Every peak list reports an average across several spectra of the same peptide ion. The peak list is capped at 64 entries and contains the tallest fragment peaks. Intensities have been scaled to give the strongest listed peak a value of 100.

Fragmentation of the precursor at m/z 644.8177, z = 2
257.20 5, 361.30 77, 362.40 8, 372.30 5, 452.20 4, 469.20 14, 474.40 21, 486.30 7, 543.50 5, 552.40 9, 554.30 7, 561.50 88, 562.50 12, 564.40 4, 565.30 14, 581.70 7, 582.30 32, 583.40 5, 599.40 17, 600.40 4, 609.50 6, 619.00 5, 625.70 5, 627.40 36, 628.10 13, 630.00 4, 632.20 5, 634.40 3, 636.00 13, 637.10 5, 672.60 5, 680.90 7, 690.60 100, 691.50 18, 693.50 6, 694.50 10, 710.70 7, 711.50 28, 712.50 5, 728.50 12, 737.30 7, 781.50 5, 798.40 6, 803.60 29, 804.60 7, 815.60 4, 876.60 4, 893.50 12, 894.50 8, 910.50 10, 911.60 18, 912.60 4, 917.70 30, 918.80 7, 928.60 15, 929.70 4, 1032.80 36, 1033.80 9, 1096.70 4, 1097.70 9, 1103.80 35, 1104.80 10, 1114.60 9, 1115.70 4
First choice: ANADNLESIWR 0.99
Modified residues: none
Molecular formula: C55H85N17O19
Calculated monoisotopic mass: 1287.6208 Da
Share of listed intensity explained: 75%
Cleavages seen: 10 of 10
Source protein: Vitellogenin-2 (VTG2, P02845)
Residues: 343-353
Protein's organism: Gallus gallus
Residues whose order the peaks leave open: none
Fragment matches:
257.20 5 "b3", 361.30 77 "y2", 362.40 8 "y2 iso1", 372.30 5 "b4", 452.20 4 "unknown", 469.20 14 "unknown", 474.40 21 "y3", 486.30 7 "b5", 543.50 5 "unknown", 552.40 9 "y9++", 554.30 7 "unknown", 561.50 88 "y4", 562.50 12 "y4 iso1", 564.40 4 "unknown", 565.30 14 "unknown", 581.70 7 "unknown", 582.30 32 "unknown", 583.40 5 "unknown", 599.40 17 "b6", 600.40 4 "b6 iso1", 609.50 6 "y10++", 619.00 5 "unknown", 625.70 5 "unknown", 627.40 36 "unknown", 628.10 13 "unknown", 630.00 4 "unknown", 632.20 5 "unknown", 634.40 3 "unknown", 636.00 13 "p-H2O++", 637.10 5 "unknown", 672.60 5 "y5-H2O", 680.90 7 "unknown", 690.60 100 "y5", 691.50 18 "y5 iso1", 693.50 6 "unknown", 694.50 10 "unknown", 710.70 7 "unknown", 711.50 28 "b7-NH3", 712.50 5 "b7-NH3 iso1", 728.50 12 "b7", 737.30 7 "unknown", 781.50 5 "unknown", 798.40 6 "b8-NH3", 803.60 29 "y6", 804.60 7 "y6 iso1", 815.60 4 "b8", 876.60 4 "unknown", 893.50 12 "unknown", 894.50 8 "unknown", 910.50 10 "b9-H2O", 911.60 18 "b9-NH3", 912.60 4 "b9-NH3 iso1", 917.70 30 "y7", 918.80 7 "y7 iso1", 928.60 15 "b9", 929.70 4 "b9 iso1", 1032.80 36 "y8", 1033.80 9 "y8 iso1", 1096.70 4 "b10-H2O", 1097.70 9 "b10-NH3", 1103.80 35 "y9", 1104.80 10 "y9 iso1", 1114.60 9 "b10", 1115.70 4 "b10 iso1"

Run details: Species of origin: Gallus gallus. Fragmentation used: CID. MS2 resolution: low (0.5 m/z tolerance).